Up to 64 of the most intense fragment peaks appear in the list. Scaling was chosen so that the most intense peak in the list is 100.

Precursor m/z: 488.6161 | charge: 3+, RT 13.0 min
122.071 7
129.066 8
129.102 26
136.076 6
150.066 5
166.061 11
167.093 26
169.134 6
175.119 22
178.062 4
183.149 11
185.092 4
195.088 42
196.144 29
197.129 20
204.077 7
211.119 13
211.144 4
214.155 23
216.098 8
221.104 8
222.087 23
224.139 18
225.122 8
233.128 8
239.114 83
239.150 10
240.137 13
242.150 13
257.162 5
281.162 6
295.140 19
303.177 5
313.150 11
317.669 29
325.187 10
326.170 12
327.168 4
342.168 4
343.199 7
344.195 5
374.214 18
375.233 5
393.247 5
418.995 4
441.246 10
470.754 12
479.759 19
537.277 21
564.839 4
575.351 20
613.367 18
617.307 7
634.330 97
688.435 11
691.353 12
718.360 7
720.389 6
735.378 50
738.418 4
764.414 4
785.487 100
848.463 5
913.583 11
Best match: THPSQKPLSITVR - 99%
Mods: none
Chemical formula: C64H110N20O19
Theoretical neutral mass: 1462.8256 Da
Intensity explained: 36%
Bonds covered: 8 of 12
Peptide ends: one end was not made by the enzyme
Residues whose order the peaks leave open: T1-H2, S4-Q5, S9-I10, T11-V12
Assigned peaks: y1 at 175.119 | a2 at 211.119 | b2-H2O at 221.104 | b2 at 239.114 | y2-NH3 at 257.162 | internal PSQ-H2O at 295.140 | internal PSQ at 313.150 | internal SQK at 344.195 | y3 at 375.233 | y7^2+ at 393.247 | internal PSQK at 441.246 | b9-H2O^2+ at 479.759 | y10^2+ at 564.839 | y5 at 575.351 | y11^2+ at 613.367 | y6 at 688.435 | y7 at 785.487 | y8 at 913.583

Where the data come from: The biological material was derived from Homo sapiens. Conditions of this sample: material: cord blood serum; clinical group: HLA-conferred type 1 diabetes risk; time: birth. The protein sample was treated with trypsin for digestion. How were the spectra acquired? On Q Exactive HF, using HCD.